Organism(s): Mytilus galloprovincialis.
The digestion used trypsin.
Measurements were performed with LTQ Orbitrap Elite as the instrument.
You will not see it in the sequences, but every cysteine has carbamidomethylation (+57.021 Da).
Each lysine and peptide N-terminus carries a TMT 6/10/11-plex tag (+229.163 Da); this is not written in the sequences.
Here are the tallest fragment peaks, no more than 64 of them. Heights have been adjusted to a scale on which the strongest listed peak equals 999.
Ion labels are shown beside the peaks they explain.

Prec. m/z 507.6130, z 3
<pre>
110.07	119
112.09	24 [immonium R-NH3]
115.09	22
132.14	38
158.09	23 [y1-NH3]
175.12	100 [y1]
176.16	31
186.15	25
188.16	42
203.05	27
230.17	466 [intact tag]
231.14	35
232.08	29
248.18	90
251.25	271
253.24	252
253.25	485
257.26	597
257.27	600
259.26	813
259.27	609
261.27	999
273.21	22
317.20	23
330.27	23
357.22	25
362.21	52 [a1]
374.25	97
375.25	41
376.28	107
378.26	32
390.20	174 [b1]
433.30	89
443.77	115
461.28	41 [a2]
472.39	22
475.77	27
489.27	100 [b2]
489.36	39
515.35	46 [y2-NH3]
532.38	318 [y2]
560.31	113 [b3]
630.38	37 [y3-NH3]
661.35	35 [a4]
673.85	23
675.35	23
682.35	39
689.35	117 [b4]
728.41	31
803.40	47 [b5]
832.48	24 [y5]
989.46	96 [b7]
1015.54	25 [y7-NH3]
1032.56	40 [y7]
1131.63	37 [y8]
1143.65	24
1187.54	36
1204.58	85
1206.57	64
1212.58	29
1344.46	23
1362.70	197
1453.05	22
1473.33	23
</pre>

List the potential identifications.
{"CVAENADKR": "99%"}

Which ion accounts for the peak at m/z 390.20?
m/z 390.20 represents b1, namely the first residue (C), charge 1+.

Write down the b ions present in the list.
b1, b2, b3, b4, b5 and b7.

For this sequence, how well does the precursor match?
m/z (calc) = 507.6134; error = -0.7 ppm.

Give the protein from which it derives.
Heterogeneous nuclear ribonucleoprotein U-like protein 1 (MGAL_10B089237, A0A8B6GMB0), residues 442 to 450.